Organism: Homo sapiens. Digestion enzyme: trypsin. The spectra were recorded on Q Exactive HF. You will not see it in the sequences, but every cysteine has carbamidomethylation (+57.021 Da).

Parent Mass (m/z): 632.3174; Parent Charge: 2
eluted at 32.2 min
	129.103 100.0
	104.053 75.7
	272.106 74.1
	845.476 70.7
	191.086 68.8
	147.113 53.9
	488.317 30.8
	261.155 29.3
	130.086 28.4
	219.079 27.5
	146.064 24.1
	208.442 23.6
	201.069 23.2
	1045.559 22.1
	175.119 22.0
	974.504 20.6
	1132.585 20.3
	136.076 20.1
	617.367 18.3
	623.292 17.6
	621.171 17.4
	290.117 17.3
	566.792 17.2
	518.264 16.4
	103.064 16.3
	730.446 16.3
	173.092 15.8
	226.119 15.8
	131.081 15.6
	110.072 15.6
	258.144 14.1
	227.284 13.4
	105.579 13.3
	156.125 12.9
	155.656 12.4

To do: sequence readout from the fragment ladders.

From precursor m/z 632.3174 and charge 2+, the neutral mass comes to 1262.620 Da.

y ladder from the C-terminus, baseline water + proton = 19.018:
y1 147.113: +128.095 = K
y2 261.155: +114.042 = N
y4 488.317: +227.162 = perhaps K + V (order unknown)
y5 617.367: +129.050 = E
y6 730.446: +113.079 = L/I
y7 845.476: +115.030 = D
y8 974.504: +129.028 = E
y9 1045.559: +71.055 = A
y10 1132.585: +87.026 = S
From the last y ion up to MH+: 131.04 = M

Series: b; read from: N-terminus; start: a proton (1.007):
b2 219.079: +218.072 = perhaps A + M(+15.99), or M + S (order unknown)
b3 290.117: +71.038 = A

That gives MSAEDLE[227.162 Da]NK; these steps do not settle the rest. L stands for leucine or isoleucine, which have the same mass.

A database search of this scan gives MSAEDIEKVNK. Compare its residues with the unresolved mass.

227.162: KV, 227.163 by calculation
Peptide mass: 1262.618 Da (calculated).

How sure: 99%
Ions assigned:
- immonium M, 104.053
- y1-H2O+, 129.103
- y1-NH3+, 130.086
- y1+, 147.113
- a2+, 191.086
- b2-H2O+, 201.069
- b2+, 219.079
- int EK, 258.144
- y2+, 261.155
- b3-H2O+, 272.106
- b3+, 290.117
- y4+, 488.317
- y10++, 566.792
- y5+, 617.367
- y6+, 730.446
- y7+, 845.476
- y8+, 974.504
- y9+, 1045.559
- y10+, 1132.585